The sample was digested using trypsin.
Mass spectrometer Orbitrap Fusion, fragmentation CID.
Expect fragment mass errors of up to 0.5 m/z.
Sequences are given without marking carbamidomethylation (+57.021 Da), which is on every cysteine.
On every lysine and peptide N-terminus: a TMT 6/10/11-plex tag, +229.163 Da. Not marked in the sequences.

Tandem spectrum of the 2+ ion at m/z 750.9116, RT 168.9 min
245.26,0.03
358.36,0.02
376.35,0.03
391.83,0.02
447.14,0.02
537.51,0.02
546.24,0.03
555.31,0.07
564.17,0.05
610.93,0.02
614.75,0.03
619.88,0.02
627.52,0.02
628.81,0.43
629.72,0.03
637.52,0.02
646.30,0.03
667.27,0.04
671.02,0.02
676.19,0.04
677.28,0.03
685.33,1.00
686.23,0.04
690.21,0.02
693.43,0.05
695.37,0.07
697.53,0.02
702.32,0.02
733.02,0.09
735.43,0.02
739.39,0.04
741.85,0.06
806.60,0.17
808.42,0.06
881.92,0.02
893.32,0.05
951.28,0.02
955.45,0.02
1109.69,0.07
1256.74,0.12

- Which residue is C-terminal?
  L/I, leucine or isoleucine.

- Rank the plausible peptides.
  QSTFLSTDFLL
How sure: 0.99
Next best: none in contention

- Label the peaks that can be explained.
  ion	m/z
y2	245.26
b3	546.24
b4	693.43
y6	695.37
b5	806.60
y7	808.42
b8	1109.69
b9	1256.74

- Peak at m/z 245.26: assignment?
  Identity of m/z 245.26: y2 - the last 2 residues (LL), charge 1+.

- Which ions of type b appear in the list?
  b3, b4, b5, b8 and b9.

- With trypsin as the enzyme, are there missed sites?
  There are none.